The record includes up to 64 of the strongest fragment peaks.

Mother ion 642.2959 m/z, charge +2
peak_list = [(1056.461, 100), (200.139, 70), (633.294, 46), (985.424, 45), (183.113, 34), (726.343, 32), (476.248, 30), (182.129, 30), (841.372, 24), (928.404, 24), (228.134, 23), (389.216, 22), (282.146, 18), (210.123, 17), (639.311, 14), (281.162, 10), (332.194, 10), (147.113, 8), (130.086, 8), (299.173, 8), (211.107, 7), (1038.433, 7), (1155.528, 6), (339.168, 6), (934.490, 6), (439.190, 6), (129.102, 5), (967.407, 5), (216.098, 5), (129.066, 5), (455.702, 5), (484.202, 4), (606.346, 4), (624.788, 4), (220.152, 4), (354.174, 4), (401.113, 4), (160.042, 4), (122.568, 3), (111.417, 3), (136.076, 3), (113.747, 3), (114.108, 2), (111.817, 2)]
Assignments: int AG 129.066; y(1)-H2O 129.102; y(1)-NH3 130.086; immonium Y 136.076; y(1) 147.113; a(2) 200.139; b(2)-H2O 210.123; b(2)-NH3 211.107; int AGS 216.098; b(2) 228.134; b(3)-H2O 281.162; b(3)-NH3 282.146; b(3) 299.173; y(3) 332.194; b(4)-NH3 339.168; y(4) 389.216; y(9)-H2O^2 455.702; y(5) 476.248; p-H2O^2 633.294; y(6) 639.311; y(7) 726.343; y(8) 841.372; y(9) 928.404; y(10)-H2O 967.407; y(10) 985.424; y(11) 1056.461; y(12) 1155.528
Peptide candidates:
  QVAGSDSYSGGQK (0.99)
PTMs: none; Chemical formula: C52H82N16O22; Calculated mass: 1282.5790 Da; Error: -1.3 ppm; Bond coverage: 11 of 12

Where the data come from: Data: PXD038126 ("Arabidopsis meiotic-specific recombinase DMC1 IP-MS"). Origin (species): Arabidopsis thaliana. Anti-FLAG immunoprecipitation; reduction with DTT, acrylamide alkylation, FASP trypsin digestion; nanoLC (EASY-nLC 1200, C18) coupled to Orbitrap Fusion Lumos, HCD data-dependent MS/MS; Proteome Discoverer/Mascot search with lysine ubiquitination. Sample conditions: treatment: anti-FLAG immunoprecipitation. Digestion of the proteins employed trypsin. Note that the data were acquired on Orbitrap Fusion Lumos with HCD fragmentation.